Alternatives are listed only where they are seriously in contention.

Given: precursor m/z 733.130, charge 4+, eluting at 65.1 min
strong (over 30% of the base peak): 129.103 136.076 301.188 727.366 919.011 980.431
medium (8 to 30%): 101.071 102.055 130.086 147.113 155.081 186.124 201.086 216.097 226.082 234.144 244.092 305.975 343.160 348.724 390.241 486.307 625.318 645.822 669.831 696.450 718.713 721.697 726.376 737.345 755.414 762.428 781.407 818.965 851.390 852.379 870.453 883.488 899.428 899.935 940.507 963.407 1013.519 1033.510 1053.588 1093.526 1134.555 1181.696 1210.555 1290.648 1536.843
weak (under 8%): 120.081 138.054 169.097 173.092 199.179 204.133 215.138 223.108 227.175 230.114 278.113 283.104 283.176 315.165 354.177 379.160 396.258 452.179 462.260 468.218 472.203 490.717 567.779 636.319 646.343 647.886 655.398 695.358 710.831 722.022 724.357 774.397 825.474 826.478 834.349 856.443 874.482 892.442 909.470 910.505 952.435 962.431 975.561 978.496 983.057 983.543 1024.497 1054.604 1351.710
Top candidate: KYNTTENEIAELNDIKLDEPIK[+57.0215]PGK
Conf.: 0.90
Modified residues: carbamidomethylation on K22
Calculated mass: 2928.5080 Da
Bonds covered: 17 of 24
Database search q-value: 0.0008
Protein match: Spore coat protein (sipL, Q181G7)
Precursor neutral mass: 2928.491 Da
Fragment annotation: 147.113 [y1]; 204.133 [y2]; 301.188 [y3]; 486.307 [y4]; 696.450 [y6]; 348.724 [y6^2]; 825.474 [y7]; 940.507 [y8]; 1053.588 [y9]; 1181.696 [y10]; 647.886 [y11^2]; 762.428 [y13^2]; 818.965 [y14^2]; 883.488 [y15^2]; 919.011 [y16^2]; 975.561 [y17^2]; 737.345 [b6]; 851.390 [b7]; 980.431 [b8]; 490.717 [b8^2]; 1093.526 [b9]; 909.470 [b23^3]; 129.103 [y1-18]; 130.086 [y1-17]; 186.124 [y2-18]; 283.176 [y3-18]; 874.482 [y15-18^2]; 910.505 [y16-17^2]; 834.349 [b7-17]; 962.431 [b8-18]; 963.407 [b8-17]; 952.435 [a8]; 155.081 [int PG]; 173.092 [int AE-28]; 201.086 [int AE]; 216.097 [int NT]; 226.082 [int EN-18]; 244.092 [int EN]; 278.113 [int YN]; 343.160 [int LND]; 379.160 [int YNT]; 396.258 [int PIK[+57.0215]]; 472.203 [int ELND]; 102.055 [imm E]; 136.076 [imm Y]

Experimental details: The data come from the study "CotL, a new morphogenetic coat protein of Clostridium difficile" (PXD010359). The sample derives from Clostridioides difficile 630. Protein cleavage by trypsin. Data were collected with HCD fragmentation on Q Exactive HF.